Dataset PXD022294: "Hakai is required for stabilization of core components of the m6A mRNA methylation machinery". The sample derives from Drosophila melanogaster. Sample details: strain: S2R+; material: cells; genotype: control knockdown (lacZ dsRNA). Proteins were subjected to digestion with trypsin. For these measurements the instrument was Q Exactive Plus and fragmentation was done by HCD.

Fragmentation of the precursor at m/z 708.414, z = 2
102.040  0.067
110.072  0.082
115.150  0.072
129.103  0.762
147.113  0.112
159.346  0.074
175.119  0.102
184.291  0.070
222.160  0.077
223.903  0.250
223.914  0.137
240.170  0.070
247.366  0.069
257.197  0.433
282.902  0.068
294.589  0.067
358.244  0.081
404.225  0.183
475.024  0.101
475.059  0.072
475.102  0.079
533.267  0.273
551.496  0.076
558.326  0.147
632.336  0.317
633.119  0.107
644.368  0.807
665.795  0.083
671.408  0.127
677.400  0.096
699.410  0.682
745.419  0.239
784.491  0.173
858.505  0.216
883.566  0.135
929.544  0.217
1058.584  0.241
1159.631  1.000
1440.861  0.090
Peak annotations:
| m/z | ion |
|---|---|
| 175.119 | y(1) |
| 404.225 | y(3) |
| 533.267 | y(4) |
| 632.336 | y(5) |
| 745.419 | y(6) |
| 858.505 | y(7) |
| 929.544 | y(8) |
| 1058.584 | y(9) |
| 1159.631 | y(10) |
| 644.368 | y(11)++ |
| 257.197 | b(2) |
| 358.244 | b(3) |
| 558.326 | b(5) |
| 671.408 | b(6) |
| 784.491 | b(7) |
| 883.566 | b(8) |
| 240.170 | b(2)-NH3 |
| 699.410 | precursor-H2O++ |
First choice: KKTEALLVETQR (0.99)
Mods: none | Formula: C61H110N18O20 | Matched intensity: 68% | Backbone bonds with an ion: 10 of 11 | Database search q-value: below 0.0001 | Protein match: Rho-associated protein kinase (Rok, Q9U779) | Position in protein: 528-539 | Order taken from the database: T10-Q11